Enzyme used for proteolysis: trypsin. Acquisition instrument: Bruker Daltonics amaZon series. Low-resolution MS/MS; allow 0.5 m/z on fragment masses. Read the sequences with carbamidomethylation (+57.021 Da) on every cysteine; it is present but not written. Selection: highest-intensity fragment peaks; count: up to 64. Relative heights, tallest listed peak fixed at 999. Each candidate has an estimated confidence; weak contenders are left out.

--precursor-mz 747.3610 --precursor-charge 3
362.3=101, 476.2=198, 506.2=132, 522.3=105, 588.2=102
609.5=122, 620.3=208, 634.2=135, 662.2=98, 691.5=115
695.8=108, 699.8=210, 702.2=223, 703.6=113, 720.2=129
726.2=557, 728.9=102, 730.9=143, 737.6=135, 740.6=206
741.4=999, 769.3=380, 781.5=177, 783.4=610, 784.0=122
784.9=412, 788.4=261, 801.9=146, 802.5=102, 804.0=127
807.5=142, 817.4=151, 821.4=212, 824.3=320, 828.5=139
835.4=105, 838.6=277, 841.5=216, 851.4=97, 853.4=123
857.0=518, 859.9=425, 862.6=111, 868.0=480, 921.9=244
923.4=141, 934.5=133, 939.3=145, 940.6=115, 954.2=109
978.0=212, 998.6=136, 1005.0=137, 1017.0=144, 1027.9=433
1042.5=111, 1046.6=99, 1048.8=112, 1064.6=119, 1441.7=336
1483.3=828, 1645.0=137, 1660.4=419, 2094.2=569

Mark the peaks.
mz,ion
506.2,y4
821.4,y7 +DLS
934.5,y8 +L
634.2,y11++ +M[Oxidation]SV
691.5,y12++ +N
783.4,y14++ +IA
857.0,y15++ +F
921.9,y16++ +E
978.0,y17++ +I
1027.9,y18++ +V
788.4,b7
824.3,b15++
868.0,b16++ +S
2094.2,b19 +EMV
841.5,b8-H2O
741.4,prec-H2O+++

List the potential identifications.
ADVIEFIANM[Oxidation]SVLDLSEMVK
Match probability: 0.99